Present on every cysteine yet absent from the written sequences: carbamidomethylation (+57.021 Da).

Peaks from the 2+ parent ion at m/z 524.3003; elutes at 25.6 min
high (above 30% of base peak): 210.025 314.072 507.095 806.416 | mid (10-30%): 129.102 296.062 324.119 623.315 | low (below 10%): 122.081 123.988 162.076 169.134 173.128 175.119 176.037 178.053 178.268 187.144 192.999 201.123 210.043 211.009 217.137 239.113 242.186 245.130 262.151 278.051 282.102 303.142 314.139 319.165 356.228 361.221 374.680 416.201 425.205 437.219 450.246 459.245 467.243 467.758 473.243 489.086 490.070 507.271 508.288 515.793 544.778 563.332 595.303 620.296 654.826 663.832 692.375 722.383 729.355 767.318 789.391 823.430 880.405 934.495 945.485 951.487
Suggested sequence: LKNELFQR
Assignment confidence: 99%
Error: -1.2 ppm | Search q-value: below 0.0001 | Protein match: Hydroxyacyl-coenzyme A dehydrogenase, mitochondrial (Hadh, Q61425) | Residues: 126-133 | Measured neutral mass: 1046.586 Da
Fragment ions:
mz,ion
175.119,y(1)
242.186,b(2)
356.228,b(3)
450.246,y(3)
459.245,y(7)-NH3^2
467.758,y(7)^2
515.793,p-NH3^2
563.332,y(4)
692.375,y(5)
789.391,y(6)-NH3
806.416,y(6)
Probable co-eluting peptide: LMHTHQTVDFVSR (3+, m/z 524.26): b(2) 245.130, y(2) 262.151, y(3) 361.221, y(4) 508.288, b(5) 620.296, y(5) 623.315, y(6) 722.383, y(7) 823.430, y(8) 951.487

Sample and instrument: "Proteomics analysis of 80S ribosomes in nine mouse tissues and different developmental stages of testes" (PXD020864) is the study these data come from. The sample material stems from Mus musculus. Sample details: material: kidney; time: adult; extract: 80S ribosome (monosome) proteins. Digestion was done with trypsin. How were the spectra acquired? On Orbitrap Fusion Lumos, using HCD.